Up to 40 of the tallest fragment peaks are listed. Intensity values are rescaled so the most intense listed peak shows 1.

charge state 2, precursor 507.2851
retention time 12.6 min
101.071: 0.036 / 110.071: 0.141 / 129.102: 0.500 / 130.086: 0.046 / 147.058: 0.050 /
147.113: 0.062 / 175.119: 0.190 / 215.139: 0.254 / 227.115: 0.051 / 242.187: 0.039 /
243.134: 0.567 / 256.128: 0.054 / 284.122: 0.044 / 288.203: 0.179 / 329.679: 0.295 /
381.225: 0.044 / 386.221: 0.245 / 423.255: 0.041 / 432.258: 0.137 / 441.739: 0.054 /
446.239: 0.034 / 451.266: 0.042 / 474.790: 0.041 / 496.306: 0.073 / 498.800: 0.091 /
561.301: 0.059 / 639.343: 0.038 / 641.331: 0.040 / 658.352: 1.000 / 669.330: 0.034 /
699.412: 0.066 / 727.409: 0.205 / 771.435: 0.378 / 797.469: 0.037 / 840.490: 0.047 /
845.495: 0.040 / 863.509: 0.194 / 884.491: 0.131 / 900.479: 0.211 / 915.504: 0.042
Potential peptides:
  IELPEKER (99%)
Mods: none
Chemical formula: C44H76N12O15
Calculated monoisotopic mass: 1012.5553 Da
Error: +0.3 ppm
Intensity explained: 59%
Cleavages seen: 6 of 7
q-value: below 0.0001
Species: Akkermansia muciniphila
Residues the ladder does not order: K6-E7
Assignments:
175.119	y1
215.139	a2
243.134	b2
329.679	y5 2+
386.221	y6 2+
432.258	y3
441.739	y7-H2O 2+
561.301	y4
641.331	y5-NH3
658.352	y5
771.435	y6
900.479	y7

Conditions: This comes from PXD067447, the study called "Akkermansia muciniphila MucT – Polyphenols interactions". Origin (species): Akkermansia muciniphila ATCC BAA-835. The enzyme used for digestion was trypsin. Precursors were fragmented using HCD; instrument: Orbitrap Exploris 480.